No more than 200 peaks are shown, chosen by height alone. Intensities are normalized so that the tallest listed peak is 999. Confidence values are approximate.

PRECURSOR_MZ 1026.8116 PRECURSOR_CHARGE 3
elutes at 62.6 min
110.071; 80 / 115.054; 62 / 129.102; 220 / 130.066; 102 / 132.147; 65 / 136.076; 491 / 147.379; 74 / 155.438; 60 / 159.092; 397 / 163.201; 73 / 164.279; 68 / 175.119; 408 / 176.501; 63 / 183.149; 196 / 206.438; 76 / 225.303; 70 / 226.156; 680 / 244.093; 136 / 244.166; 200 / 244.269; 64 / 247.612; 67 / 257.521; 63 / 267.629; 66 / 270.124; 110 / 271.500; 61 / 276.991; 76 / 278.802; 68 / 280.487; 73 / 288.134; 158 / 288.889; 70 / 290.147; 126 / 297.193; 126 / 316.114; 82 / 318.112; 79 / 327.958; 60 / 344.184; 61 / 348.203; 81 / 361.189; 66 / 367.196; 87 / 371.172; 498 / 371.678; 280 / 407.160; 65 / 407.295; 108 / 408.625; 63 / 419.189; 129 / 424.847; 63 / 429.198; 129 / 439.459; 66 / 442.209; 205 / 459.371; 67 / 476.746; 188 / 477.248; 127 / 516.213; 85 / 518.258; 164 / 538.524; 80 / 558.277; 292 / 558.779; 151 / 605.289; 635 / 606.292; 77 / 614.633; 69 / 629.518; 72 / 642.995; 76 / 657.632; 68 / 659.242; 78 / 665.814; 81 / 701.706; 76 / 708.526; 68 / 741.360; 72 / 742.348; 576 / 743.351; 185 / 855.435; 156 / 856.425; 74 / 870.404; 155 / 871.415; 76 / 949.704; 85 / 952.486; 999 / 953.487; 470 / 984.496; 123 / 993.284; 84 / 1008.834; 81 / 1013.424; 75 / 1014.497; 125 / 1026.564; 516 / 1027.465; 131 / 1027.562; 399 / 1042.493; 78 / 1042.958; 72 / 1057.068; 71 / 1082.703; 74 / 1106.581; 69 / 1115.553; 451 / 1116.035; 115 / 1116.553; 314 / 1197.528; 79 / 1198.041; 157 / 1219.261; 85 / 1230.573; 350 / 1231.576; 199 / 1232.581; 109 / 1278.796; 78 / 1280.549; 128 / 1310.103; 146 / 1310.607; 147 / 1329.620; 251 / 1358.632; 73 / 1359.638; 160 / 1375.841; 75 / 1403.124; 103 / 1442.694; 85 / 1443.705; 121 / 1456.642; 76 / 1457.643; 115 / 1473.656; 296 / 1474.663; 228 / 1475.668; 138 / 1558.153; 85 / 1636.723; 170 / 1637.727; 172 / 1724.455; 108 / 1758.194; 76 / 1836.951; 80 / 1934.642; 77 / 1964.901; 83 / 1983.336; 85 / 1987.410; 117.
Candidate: WTTAPKPTMADELYN(deam)QDYPIHSVEDR [uncertain] or WTTAPKPTMADELYNQ(deam)DYPIHSVEDR [uncertain]
Positional isomers that this scan does not fully resolve.
Organism: Homo sapiens
Fragment assignments, taking the likeliest candidate:
110.071  imm(H)
136.076  imm(Y)
159.092  imm(W)
175.119  y1
226.156  internal PK
244.093  internal N(deam)Q
270.124  b2-H2O
288.134  b2
290.147  y2
297.193  internal APK
316.114  internal ADE
318.112  internal MAD
348.203  internal PIH
361.189  a3
371.172  b3-H2O
419.189  y3
429.198  internal ADEL
442.209  b4-H2O
476.746  y8++
477.248  y8++ isotope
516.213  internal PTMAD
518.258  y4
558.277  y9++
558.779  y9++ isotope
605.289  y5
606.292  y5 isotope
742.348  y6
743.351  y6 isotope
855.435  y7
952.486  y8
953.487  y8 isotope
1014.497  b9
1115.553  y9
1116.553  y9 isotope
1197.528  y20++
1230.573  y10
1231.576  y10 isotope
1232.581  y10 2nd isotope
1310.103  y22++
1310.607  y22++ isotope
1329.620  b12
1358.632  y11
1442.694  b13
1443.705  b13 isotope
1456.642  y12-NH3
1457.643  y12-NH3 isotope
1473.656  y12
1474.663  y12 isotope
1475.668  y12 2nd isotope
1636.723  y13
1637.727  y13 isotope

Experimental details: The sample was obtained from Homo sapiens. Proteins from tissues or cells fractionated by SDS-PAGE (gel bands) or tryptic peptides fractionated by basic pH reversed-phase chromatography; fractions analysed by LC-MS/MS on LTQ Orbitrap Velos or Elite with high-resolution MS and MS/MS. The sample: clinical group: histologically normal; time: adult; material: pancreas; extract: basic reversed-phase peptide fractionation; method: basic reversed-phase fractionation, LTQ Orbitrap Elite; fraction: 07. Proteins were digested with trypsin. Precursors were fragmented using HCD.